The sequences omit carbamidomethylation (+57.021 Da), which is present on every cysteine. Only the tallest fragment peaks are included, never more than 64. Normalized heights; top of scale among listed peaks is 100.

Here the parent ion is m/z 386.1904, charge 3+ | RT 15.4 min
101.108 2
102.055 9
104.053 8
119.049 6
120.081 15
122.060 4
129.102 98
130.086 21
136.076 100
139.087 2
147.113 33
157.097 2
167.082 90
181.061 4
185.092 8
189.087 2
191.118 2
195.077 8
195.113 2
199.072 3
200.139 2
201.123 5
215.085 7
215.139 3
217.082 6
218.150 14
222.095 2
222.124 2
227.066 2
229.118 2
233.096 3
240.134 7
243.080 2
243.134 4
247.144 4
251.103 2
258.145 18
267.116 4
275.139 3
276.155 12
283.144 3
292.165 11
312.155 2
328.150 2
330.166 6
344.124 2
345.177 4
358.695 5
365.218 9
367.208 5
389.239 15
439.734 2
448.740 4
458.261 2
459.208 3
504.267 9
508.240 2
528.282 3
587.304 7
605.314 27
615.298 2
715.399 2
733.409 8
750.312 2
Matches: {"EMYKTDLEK": "secure"}
Modifications: none; Molecular formula: C50H81N11O18S; Mass error: +1.0 ppm; Bond coverage: 7 of 8; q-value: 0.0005; Protein match: Annexin A2 (Anxa2, P07356); Species: Mus musculus; Observed mass: 1155.549 Da; Residues the ladder does not order: E1-M2
Fragment matches: 101.108 imm. K, 102.055 a1, 104.053 imm. M, 129.102 y1-18, 130.086 y1-17, 136.076 imm. Y, 147.113 y1, 189.087 TD-28 internal, 199.072 TD-18 internal, 201.123 DL-28 internal, 215.139 LE-28 internal, 217.082 TD internal, 229.118 DL internal, 233.096 a2, 243.080 b2-18, 243.134 LE internal, 258.145 y2-18, 276.155 y2, 292.165 YK internal, 312.155 TDL-18 internal, 330.166 TDL internal, 345.177 KTD internal, 358.695 y6-17^2, 367.208 y6^2, 389.239 y3, 439.734 y7-18^2, 448.740 y7^2, 458.261 KTDL internal, 459.208 TDLE internal, 504.267 y4, 508.240 YKTD internal, 587.304 y5-18, 605.314 y5, 715.399 y6-18, 733.409 y6, 750.312 b6-18

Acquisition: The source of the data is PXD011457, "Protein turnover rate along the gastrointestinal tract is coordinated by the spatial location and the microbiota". Taxonomy: Mus musculus. Sample conditions: fraction: SAX fraction pH 3. Digestion protease: trypsin. Spectra were acquired by HCD fragmentation.